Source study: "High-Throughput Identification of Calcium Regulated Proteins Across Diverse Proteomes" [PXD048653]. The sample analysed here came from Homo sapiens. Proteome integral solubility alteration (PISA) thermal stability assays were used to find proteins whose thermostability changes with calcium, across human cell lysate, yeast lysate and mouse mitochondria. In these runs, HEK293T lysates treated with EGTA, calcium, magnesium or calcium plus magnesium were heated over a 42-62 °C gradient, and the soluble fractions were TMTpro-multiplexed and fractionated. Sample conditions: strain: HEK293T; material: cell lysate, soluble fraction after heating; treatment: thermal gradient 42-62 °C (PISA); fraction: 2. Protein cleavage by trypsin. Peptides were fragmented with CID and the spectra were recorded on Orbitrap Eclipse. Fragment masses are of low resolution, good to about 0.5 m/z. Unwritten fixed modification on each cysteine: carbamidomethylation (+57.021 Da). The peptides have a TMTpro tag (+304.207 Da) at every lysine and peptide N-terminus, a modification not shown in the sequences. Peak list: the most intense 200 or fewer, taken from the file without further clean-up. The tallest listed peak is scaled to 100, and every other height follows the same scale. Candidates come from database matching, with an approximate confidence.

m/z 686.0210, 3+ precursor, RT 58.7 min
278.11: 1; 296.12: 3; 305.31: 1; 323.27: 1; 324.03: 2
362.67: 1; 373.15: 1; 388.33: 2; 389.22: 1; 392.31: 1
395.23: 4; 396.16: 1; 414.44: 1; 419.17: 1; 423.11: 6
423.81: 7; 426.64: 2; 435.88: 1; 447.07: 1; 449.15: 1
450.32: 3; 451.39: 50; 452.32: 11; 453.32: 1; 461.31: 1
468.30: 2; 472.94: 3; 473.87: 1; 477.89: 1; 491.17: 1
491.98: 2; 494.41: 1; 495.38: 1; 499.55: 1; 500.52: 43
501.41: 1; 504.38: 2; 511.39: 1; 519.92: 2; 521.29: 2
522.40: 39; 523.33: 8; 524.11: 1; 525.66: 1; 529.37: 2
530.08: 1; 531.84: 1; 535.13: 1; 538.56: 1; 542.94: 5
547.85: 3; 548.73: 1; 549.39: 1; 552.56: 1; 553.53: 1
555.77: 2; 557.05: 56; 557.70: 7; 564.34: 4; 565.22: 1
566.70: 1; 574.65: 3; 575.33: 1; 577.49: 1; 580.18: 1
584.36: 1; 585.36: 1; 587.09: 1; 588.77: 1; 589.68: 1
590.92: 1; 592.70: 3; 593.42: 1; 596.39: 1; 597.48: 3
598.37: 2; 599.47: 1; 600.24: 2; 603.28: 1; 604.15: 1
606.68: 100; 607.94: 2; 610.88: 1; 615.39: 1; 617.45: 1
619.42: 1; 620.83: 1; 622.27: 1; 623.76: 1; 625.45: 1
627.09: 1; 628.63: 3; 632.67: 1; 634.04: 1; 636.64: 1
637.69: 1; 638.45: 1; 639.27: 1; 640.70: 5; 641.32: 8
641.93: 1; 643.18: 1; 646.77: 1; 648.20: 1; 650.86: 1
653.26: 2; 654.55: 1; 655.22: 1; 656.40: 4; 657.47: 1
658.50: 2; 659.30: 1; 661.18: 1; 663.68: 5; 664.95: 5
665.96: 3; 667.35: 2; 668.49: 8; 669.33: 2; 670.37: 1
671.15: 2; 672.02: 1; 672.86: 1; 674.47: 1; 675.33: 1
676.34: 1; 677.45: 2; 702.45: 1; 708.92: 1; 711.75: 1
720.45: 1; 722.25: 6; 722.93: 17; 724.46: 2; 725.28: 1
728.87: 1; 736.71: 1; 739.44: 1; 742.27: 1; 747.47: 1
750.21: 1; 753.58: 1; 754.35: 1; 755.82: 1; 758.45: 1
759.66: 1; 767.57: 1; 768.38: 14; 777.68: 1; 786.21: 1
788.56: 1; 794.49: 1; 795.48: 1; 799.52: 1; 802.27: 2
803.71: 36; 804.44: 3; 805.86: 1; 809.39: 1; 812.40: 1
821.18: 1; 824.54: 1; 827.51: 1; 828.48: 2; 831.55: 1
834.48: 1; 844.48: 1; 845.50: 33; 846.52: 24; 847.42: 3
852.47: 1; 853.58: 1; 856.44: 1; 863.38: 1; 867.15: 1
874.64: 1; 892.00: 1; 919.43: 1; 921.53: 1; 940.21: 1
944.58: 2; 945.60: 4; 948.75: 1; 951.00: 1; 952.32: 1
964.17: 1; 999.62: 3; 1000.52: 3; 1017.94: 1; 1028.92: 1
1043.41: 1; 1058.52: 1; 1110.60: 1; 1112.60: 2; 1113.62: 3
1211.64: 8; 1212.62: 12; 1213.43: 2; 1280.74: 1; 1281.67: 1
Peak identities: 451.39 -> y1 +K | 522.40 -> y2 +A | 845.50 -> y4 +CY | 944.58 -> y5 +V | 472.94 -> y5 2+ | 564.34 -> b3 +STA | 999.62 -> b6 +CQM[Oxidation] | 500.52 -> b6 2+ | 1112.60 -> b7 +L | 557.05 -> b7 2+ | 1211.64 -> b8 +V | 606.68 -> b8 2+ | 803.71 -> b11 2+ +CYA | 668.49 -> y3-NH3 | 828.48 -> y4-NH3 | 547.85 -> b7-H2O 2+ | 597.48 -> b8-H2O 2+ | 677.45 -> b9-H2O 2+ | 452.32 -> y1 13C | 523.33 -> y2 13C | 565.22 -> b3 13C | 669.33 -> y3-NH3 13C
Best hit: STACQM[Oxidation]LVCYAK - 99%
Molecular formula: C75[13C]14H148N18[15N]4O26S3 | Precursor mass error: -1.8 ppm | From protein: Importin-5 (IPO5, O00410) | Residues: 679-690 | Observed mass: 2055.041 Da | Residues whose order the peaks leave open: S1-A3, C4-M6, C9-Y10